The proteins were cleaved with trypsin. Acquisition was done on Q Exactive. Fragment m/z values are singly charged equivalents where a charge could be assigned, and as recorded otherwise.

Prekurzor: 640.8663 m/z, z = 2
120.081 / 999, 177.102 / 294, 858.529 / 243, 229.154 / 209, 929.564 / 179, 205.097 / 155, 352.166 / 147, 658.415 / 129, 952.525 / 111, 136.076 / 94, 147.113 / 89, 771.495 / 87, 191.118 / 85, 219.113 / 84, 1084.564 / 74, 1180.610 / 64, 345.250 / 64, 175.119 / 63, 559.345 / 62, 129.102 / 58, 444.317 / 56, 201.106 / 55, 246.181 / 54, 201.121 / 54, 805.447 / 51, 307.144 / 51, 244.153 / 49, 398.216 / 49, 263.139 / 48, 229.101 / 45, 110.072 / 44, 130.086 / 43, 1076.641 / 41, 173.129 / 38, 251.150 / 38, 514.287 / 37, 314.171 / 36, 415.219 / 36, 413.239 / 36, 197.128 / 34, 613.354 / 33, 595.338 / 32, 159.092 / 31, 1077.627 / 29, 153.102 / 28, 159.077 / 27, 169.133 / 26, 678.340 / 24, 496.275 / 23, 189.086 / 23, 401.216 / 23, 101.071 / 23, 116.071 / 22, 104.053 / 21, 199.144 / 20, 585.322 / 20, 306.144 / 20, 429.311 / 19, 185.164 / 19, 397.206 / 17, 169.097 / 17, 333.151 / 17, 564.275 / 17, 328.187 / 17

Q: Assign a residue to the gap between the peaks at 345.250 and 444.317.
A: The residue mass of valine (V) is 99.068, which matches the gap of 99.067.

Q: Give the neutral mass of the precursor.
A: Using (m/z − 1.00728) × 2, the mass is 1279.718 Da.

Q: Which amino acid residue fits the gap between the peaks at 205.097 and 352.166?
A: The gap equals 147.069 and corresponds to phenylalanine (F), which has a residue mass of 147.068.

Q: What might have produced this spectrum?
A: GFFASLVDVVVK, probability 99%

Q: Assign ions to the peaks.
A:
mz,ion
120.081,imm(F)
129.102,y1-18
130.086,y1-17
147.113,y1
159.077,internal AS
177.102,a2
191.118,internal FA-28
199.144,internal VV
205.097,b2
219.113,internal FA
229.154,y2-17
246.181,y2
306.144,internal FAS
314.171,internal VDV
328.187,internal LVD
345.250,y3
352.166,b3
413.239,internal VDVV
415.219,internal SLVD
444.317,y4
559.345,y5
658.415,y6
771.495,y7
858.529,y8
929.564,y9
1076.641,y10

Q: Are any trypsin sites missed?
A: No missed sites.

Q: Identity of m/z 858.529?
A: Ion: y8. m/z: 858.529. Corresponds to the last 8 residues (SLVDVVVK), charge 1+.

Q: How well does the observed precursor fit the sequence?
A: The expected m/z is 640.8661, making the error +0.3 ppm.